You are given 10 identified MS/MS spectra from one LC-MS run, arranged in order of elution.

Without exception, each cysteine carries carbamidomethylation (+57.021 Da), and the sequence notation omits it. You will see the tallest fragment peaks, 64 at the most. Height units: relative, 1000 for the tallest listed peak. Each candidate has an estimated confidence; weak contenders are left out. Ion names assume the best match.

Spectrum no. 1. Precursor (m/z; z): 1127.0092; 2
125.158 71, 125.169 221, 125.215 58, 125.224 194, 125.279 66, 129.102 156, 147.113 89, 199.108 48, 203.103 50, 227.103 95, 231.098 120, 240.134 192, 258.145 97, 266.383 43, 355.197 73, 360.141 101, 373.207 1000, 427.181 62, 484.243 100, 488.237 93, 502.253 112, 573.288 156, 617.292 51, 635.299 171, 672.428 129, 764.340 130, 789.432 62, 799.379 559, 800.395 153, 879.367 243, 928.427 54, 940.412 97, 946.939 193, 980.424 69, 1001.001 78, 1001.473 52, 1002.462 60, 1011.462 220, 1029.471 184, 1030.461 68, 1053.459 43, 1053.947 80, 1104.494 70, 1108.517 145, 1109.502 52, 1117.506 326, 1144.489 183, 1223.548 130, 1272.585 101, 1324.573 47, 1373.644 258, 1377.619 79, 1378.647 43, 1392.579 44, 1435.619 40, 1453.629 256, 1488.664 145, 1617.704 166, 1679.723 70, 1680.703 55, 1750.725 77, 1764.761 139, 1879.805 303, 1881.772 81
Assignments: 147.11 is y1 +K, 373.21 is y3 +PE, 502.25 is y4 +E, 573.29 is y5 +A, 799.38 is y7 +PE, 928.43 is y8 +E, 1029.47 is y9 +T, 1144.49 is y10 +D, 1272.59 is y11 +K, 1373.64 is y12 +T, 1488.66 is y13 +D, 1617.70 is y14 +E, 1764.76 is y15 +F, 946.94 is y16(2+) +K, 1011.46 is y17(2+) +E, 231.10 is b2 +TE, 360.14 is b3 +E, 488.24 is b4 +K, 635.30 is b5 +F, 764.34 is b6 +E, 879.37 is b7 +D, 980.42 is b8 +T, 1108.52 is b9 +K, 1223.55 is b10 +D, 1324.57 is b11 +T, 1453.63 is b12 +E, 1679.72 is b14 +PE, 1879.81 is b16 +AE, 940.41 is b16(2+), 1053.46 is b18(2+) +PE, 129.10 is y1-H2O, 258.15 is y2-H2O, 355.20 is y3-H2O, 484.24 is y4-H2O, 1002.46 is y17-H2O(2+), 617.29 is b5-H2O, 1435.62 is b12-H2O, 203.10 is a2, 1117.51 is parent-H2O(2+), 199.11 is internal EP-CO, 227.10 is internal EP, 427.18 is internal EPEA
Assignment: TEEKFEDTKDTEPEAEPEK at M+1 [99%]
Formula: C95H146N22O41
Theoretical neutral mass: 2251.0016 Da
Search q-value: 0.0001
Protein's organism: Marchantia polymorpha

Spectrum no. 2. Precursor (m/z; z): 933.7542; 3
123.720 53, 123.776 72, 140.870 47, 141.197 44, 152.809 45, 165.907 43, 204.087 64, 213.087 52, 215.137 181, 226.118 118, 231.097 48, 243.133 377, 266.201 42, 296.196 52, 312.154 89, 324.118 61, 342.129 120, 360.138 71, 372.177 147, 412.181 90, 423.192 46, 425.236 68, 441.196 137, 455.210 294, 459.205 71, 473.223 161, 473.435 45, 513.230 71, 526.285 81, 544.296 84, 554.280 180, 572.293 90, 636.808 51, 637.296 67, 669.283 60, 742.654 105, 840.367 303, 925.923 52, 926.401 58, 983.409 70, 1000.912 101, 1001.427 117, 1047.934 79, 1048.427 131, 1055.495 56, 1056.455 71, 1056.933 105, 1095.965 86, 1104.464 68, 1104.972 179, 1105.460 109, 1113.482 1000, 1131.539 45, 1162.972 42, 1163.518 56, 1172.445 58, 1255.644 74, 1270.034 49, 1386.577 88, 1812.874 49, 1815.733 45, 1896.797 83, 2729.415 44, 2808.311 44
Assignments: 513.23 is y4, 840.37 is y7 +PTE, 1055.50 is y9 +SK, 1000.91 is y18(2+), 1113.48 is y20(2+) +PQ, 243.13 is b2 +IE, 372.18 is b3 +E, 473.22 is b4 +T, 572.29 is b5 +V, 1056.46 is y19-NH3(2+), 1104.46 is y20-H2O(2+), 1104.97 is y20-NH3(2+), 455.21 is b4-H2O, 554.28 is b5-H2O, 215.14 is a2, 544.30 is a5, 213.09 is internal ET-H2O, 226.12 is internal PQ, 231.10 is internal ET, 342.13 is internal EET-H2O, 360.14 is internal EET, 412.18 is internal PQGE, 459.21 is internal EETV
Assignment: IEETVPQGEGAEMNQESKPTEHDEL at M+2 [90%]
Formula: C115H181N31O48S
Theoretical neutral mass: 2796.2396 Da
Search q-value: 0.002

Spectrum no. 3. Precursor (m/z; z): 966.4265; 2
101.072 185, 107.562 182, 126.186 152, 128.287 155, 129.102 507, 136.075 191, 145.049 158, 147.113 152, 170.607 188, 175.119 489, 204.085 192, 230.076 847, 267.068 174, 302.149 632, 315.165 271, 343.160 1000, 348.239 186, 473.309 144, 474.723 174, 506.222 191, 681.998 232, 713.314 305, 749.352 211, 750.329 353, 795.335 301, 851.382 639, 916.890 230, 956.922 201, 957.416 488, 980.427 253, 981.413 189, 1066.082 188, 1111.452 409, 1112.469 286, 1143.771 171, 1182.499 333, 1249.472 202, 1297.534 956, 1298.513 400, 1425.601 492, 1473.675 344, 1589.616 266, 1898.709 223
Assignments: 175.12 is y1 +R, 750.33 is y7, 851.38 is y8 +T, 980.43 is y9 +E, 1111.45 is y10 +M, 1182.50 is y11 +A, 1297.53 is y12 +D, 1425.60 is y13 +K, 713.31 is y13(2+), 230.08 is b2 +DN, 343.16 is b3 +L, 506.22 is b4 +Y, 749.35 is b6 +KD, 315.17 is a3, 956.92 is parent-H2O(2+), 957.42 is parent-NH3(2+), 101.07 is immonium Q, 136.08 is immonium Y
Assignment: DNLYKDAMETTSQSGDR at M+1 [99%]
Formula: C77H123N23O33S
Theoretical neutral mass: 1929.8374 Da
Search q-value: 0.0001
Protein's organism: Marchantia polymorpha

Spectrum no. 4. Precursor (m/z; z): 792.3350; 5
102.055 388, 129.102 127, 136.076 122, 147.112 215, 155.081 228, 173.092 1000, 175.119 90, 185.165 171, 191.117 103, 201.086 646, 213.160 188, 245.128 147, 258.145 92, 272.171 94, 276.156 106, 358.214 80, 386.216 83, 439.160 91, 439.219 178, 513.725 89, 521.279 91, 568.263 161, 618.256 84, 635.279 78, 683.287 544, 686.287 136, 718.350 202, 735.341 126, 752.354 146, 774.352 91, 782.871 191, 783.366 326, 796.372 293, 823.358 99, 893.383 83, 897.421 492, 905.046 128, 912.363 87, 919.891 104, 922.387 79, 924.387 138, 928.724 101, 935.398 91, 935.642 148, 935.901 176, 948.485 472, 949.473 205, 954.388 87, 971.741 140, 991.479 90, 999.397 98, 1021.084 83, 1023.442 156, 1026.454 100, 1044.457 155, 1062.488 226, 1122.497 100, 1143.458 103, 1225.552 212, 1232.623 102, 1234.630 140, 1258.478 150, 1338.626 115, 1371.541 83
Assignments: 147.11 is y1 +K, 276.16 is y2 +E, 439.22 is y3 +Y, 568.26 is y4 +E, 683.29 is y5 +D, 796.37 is y6 +L, 897.42 is y7 +T, 1044.46 is y8 +M[Oxidation], 201.09 is b2 +AE, 1023.44 is b10, 1122.50 is b11 +V, 928.72 is b25(3+), 971.74 is b26(3+) +E, 129.10 is y1-H2O, 258.15 is y2-H2O, 1026.45 is y8-H2O, 513.73 is y8-H2O(2+), 173.09 is a2, 439.16 is internal GEN[Deamidated]H, 102.06 is immonium E, 136.08 is immonium Y
Assignment: AEGEN[Deamidated]HVDAVVTEDGEKKEEEEEDNEM[Oxidation]TLDEYEK at M+1 [90%]
Formula: C161H246N40O74S
Theoretical neutral mass: 3955.6437 Da

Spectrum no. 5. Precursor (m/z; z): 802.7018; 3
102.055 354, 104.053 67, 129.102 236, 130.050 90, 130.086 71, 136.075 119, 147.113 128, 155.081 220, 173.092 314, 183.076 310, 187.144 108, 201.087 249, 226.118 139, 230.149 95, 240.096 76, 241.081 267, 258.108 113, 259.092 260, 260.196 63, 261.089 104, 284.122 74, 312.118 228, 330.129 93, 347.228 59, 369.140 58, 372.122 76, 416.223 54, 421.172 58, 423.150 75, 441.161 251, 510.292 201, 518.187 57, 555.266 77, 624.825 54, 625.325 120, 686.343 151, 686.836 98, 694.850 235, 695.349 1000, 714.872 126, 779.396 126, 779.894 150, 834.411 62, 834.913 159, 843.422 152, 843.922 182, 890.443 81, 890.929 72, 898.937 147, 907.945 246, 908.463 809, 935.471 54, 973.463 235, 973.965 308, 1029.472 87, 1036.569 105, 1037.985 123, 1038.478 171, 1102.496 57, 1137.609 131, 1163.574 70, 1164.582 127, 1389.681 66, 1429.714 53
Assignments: 147.11 is y1 +K, 260.20 is y2 +L, 347.23 is y3 +S, 510.29 is y4 +Y, 625.33 is y5 +D, 908.46 is y8 +PSV, 1036.57 is y9 +K, 1137.61 is y10 +T, 714.87 is y12(2+) +YQ, 779.40 is y13(2+) +E, 843.42 is y14(2+) +Q, 907.95 is y15(2+) +E, 973.46 is y16(2+) +M, 1037.99 is y17(2+) +E, 1102.50 is y18(2+) +E, 201.09 is b2 +EA, 330.13 is b3 +E, 129.10 is y1-H2O, 130.09 is y1-NH3, 624.83 is y11-NH3(2+), 834.41 is y14-H2O(2+), 834.91 is y14-NH3(2+), 898.94 is y15-H2O(2+), 1029.47 is y17-NH3(2+), 183.08 is b2-H2O, 312.12 is b3-H2O, 441.16 is b4-H2O, 102.06 is a1, 173.09 is a2, 230.15 is internal TK, 240.10 is internal EQ-H2O, 241.08 is internal EE-H2O, 258.11 is internal EQ, 259.09 is internal EE, 261.09 is internal EM, 421.17 is internal QEY, 518.19 is internal EMEQ, 104.05 is immonium M, 136.08 is immonium Y, 779.89 is y13(2+) 13C, 843.92 is y14(2+) 13C, 973.97 is y16(2+) 13C, 1038.48 is y17(2+) 13C
Assignment: EAEEMEQEYQTKPSVDYSLK at M+2 [99%]
Formula: C103H158N24O40S
Theoretical neutral mass: 2403.0788 Da
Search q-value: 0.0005

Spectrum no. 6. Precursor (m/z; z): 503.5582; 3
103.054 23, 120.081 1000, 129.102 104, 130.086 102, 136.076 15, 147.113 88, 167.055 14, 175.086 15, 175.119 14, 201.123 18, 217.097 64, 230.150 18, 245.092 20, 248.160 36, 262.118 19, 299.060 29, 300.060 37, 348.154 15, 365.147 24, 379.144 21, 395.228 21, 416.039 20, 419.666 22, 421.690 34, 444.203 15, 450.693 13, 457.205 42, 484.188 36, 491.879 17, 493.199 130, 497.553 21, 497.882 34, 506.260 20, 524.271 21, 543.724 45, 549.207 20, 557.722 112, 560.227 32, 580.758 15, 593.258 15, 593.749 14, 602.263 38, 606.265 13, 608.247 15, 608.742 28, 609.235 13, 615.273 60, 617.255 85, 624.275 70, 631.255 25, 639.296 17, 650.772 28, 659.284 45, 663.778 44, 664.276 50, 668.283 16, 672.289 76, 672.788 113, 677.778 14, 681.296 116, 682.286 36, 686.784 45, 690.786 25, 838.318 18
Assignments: 147.11 is y1 +K, 248.16 is y2 +T, 395.23 is y3 +F, 524.27 is y4 +E, 639.30 is y5 +D, 580.76 is y9(2+), 624.28 is y10(2+) +S, 681.30 is y11(2+) +N, 262.12 is b2 +FN, 129.10 is y1-H2O, 130.09 is y1-NH3, 230.15 is y2-H2O, 506.26 is y4-H2O, 615.27 is y10-H2O(2+), 672.29 is y11-H2O(2+), 672.79 is y11-NH3(2+), 245.09 is b2-NH3, 497.55 is parent-H2O(3+), 497.88 is parent-NH3(3+), 201.12 is internal SL, 120.08 is immonium F
Assignment: FNSLEQIDEFTK plus a calcium ion in place of two protons (+37.947 Da), site not determined [90%]
Protein's organism: Marchantia polymorpha

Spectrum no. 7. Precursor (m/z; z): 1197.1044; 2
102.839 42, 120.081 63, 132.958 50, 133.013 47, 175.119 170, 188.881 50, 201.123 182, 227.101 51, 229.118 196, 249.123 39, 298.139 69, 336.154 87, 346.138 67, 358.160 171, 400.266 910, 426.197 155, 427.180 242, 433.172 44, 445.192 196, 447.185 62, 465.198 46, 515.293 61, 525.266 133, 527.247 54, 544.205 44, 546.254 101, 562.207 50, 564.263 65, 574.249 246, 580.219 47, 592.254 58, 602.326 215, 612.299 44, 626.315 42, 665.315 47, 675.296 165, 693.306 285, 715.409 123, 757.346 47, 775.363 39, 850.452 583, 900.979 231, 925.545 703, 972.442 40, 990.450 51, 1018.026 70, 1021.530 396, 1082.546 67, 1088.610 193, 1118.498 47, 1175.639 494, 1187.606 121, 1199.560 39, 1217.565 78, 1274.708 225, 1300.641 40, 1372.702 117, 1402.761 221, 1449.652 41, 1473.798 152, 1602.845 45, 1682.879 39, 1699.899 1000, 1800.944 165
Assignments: 175.12 is y1 +R, 400.27 is y3 +PK, 515.29 is y4 +D, 602.33 is y5 +S, 715.41 is y6 +I, 925.55 is y8 +PI, 1088.61 is y9 +Y, 1175.64 is y10 +S, 1274.71 is y11 +V, 1402.76 is y12 +Q, 1473.80 is y13 +A, 1602.85 is y14 +E, 1699.90 is y15 +P, 850.45 is y15(2+), 1800.94 is y16 +T, 900.98 is y16(2+), 1018.03 is y18(2+) +SF, 1082.55 is y19(2+) +E, 229.12 is b2 +DI, 358.16 is b3 +E, 445.19 is b4 +S, 693.31 is b6 +FT, 1118.50 is b10, 1217.57 is b11 +V, 1682.88 is y15-NH3, 427.18 is b4-H2O, 574.25 is b5-H2O, 675.30 is b6-H2O, 1199.56 is b11-H2O, 1449.65 is b13-H2O, 201.12 is a2, 665.32 is a6, 1187.61 is parent-H2O(2+), 227.10 is internal PE, 249.12 is internal FT, 298.14 is internal PEA, 336.15 is internal SFT, 426.20 is internal PEAQ, 465.20 is internal ESFT, 525.27 is internal PEAQV, 612.30 is internal PEAQVS, 120.08 is immonium F
Assignment: DIESFTPEAQVSYPIISDPKR at M+1 [99%]
Formula: C107H166N26O36
Theoretical neutral mass: 2391.1958 Da
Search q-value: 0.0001
Protein's organism: Marchantia polymorpha

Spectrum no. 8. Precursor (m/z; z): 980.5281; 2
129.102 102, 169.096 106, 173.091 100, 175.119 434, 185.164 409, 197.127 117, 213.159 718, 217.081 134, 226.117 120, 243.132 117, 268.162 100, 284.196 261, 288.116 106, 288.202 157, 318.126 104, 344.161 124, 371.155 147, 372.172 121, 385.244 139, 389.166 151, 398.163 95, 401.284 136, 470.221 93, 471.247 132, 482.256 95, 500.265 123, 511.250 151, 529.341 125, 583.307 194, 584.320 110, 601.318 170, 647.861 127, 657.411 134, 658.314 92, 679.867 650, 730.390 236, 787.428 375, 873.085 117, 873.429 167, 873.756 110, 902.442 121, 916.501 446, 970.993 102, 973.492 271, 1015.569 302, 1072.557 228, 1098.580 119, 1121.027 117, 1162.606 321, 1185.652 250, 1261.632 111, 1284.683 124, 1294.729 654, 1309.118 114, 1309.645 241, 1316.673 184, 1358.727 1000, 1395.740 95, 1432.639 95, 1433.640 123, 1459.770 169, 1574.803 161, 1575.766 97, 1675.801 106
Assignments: 175.12 is y1 +R, 288.20 is y2 +L, 401.28 is y3 +L, 529.34 is y4 +Q, 916.50 is y7 +QMQ, 1015.57 is y8 +V, 1162.61 is y9 +M[Oxidation], 1358.73 is y11 +PV, 679.87 is y11(2+), 1459.77 is y12 +T, 730.39 is y12(2+), 1574.80 is y13 +D, 213.16 is b2 +VL, 284.20 is b3 +A, 385.24 is b4 +T, 500.27 is b5 +D, 601.32 is b6 +T, 1294.73 is y11-CH4SO, 482.26 is b5-H2O, 583.31 is b6-H2O, 185.16 is a2, 173.09 is internal AT, 197.13 is internal PV, 217.08 is internal TD, 288.12 is internal ATD, 318.13 is internal TDT, 344.16 is internal PVM[Oxidation], 389.17 is internal ATDT
Assignment: VLATDTPVM[Oxidation]VQMQQLLR at M+1 [99%]
Formula: C84H147N23O26S2
Theoretical neutral mass: 1958.0329 Da
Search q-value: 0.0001
Protein's organism: Marchantia polymorpha

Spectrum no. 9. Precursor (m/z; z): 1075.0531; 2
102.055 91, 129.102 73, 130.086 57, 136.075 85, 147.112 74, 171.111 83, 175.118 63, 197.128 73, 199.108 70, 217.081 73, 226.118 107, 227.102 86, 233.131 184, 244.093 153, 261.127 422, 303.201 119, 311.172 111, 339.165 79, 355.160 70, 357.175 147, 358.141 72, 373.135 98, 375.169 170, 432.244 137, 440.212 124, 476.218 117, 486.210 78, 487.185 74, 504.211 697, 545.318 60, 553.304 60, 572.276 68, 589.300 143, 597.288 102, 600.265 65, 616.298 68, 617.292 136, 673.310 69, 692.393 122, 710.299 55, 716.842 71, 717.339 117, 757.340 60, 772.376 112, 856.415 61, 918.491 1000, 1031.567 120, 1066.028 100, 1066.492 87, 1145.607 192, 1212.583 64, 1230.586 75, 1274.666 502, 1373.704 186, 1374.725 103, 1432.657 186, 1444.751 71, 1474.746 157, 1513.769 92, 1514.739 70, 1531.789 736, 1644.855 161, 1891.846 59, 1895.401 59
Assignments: 147.11 is y1 +K, 303.20 is y3 +GV, 432.24 is y4 +E, 545.32 is y5 +I, 692.39 is y6 +F, 918.49 is y8 +PE, 1031.57 is y9 +I, 1145.61 is y10 +N, 1274.67 is y11 +E, 1373.70 is y12 +V, 1474.75 is y13 +T, 1531.79 is y14 +G, 1644.86 is y15 +I, 261.13 is b2 +M[Oxidation]L, 375.17 is b3 +N, 504.21 is b4 +E, 617.29 is b5 +I, 1230.59 is b11, 129.10 is y1-H2O, 130.09 is y1-NH3, 1513.77 is y14-H2O, 1514.74 is y14-NH3, 197.13 is b2-CH4SO, 311.17 is b3-CH4SO, 358.14 is b3-NH3, 440.21 is b4-CH4SO, 486.21 is b4-H2O, 487.19 is b4-NH3, 600.27 is b5-NH3, 757.34 is b7-H2O, 856.42 is b8-H2O, 1212.58 is b11-H2O, 233.13 is a2, 589.30 is a5, 1066.03 is parent-NH3(2+), 171.11 is internal IG, 199.11 is internal PE-CO, 227.10 is internal PE, 244.09 is internal NE, 339.17 is internal LNE-H2O, 357.18 is internal LNE, 616.30 is internal PEFIE, 102.06 is immonium E
Assignment: M[Oxidation]LNEIGTVENIPEFIEGVK at M+1 [99%]
Formula: C95H154N22O32S
Theoretical neutral mass: 2147.0820 Da
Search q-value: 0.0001

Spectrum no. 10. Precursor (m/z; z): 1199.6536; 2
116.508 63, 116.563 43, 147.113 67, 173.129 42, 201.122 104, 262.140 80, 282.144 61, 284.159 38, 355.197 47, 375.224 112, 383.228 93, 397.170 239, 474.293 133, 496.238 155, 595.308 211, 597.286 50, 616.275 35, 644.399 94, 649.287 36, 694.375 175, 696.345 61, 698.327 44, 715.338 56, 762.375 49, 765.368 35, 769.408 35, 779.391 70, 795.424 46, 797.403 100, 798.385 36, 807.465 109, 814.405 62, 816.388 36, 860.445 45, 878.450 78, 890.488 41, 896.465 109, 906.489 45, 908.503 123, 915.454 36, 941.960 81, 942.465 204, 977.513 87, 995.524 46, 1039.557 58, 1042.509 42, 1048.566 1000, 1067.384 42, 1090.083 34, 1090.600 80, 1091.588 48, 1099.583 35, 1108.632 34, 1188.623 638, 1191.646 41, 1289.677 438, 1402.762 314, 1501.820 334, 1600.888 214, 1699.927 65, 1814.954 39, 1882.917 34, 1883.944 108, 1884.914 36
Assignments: 147.11 is y1 +K, 262.14 is y2 +D, 375.22 is y3 +L, 474.29 is y4 +V, 644.40 is y6 +AV, 906.49 is y8 +FD, 1091.59 is y10 +AN, 1188.62 is y11 +P, 1289.68 is y12 +T, 1402.76 is y13 +L, 1501.82 is y14 +V, 1600.89 is y15 +V, 1814.95 is y17 +DV, 1048.57 is y20(2+) +PPS, 201.12 is b2 +LS, 698.33 is b7, 797.40 is b8 +V, 896.47 is b9 +V, 995.52 is b10 +V, 1108.63 is b11 +L, 1039.56 is y20-H2O(2+), 1090.08 is y21-H2O(2+), 284.16 is b3-H2O, 779.39 is b8-H2O, 878.45 is b9-H2O, 977.51 is b10-H2O, 1090.60 is b11-H2O, 1191.65 is b12-H2O, 173.13 is a2, 769.41 is a8, 282.14 is internal PPS, 383.23 is internal LTPA, 397.17 is internal PPSD, 496.24 is internal PPSDV, 595.31 is internal PPSDVV, 616.28 is internal PANFDA
Assignment: LSTPPSDVVVLTPANFDAVVLDK at M+1 [99%]
Formula: C109H177N25O35
Theoretical neutral mass: 2396.2839 Da
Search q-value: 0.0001
Protein's organism: Marchantia polymorpha

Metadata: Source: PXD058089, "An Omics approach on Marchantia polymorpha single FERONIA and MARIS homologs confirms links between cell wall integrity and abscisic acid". In terms of species, the sample is from Marchantia polymorpha. The study compares Marchantia polymorpha knock-down mutants of the FERONIA homolog (Mpfer-1) and the MARIS homolog (Mpmri-1) with wild-type Tak-1 and Tak-2 by transcriptomics and proteomics. It asks how these cell wall integrity components regulate defense and abscisic acid responses. Proteolysis was carried out with trypsin. Instrument used: Q Exactive Plus. Fragmentation used: HCD.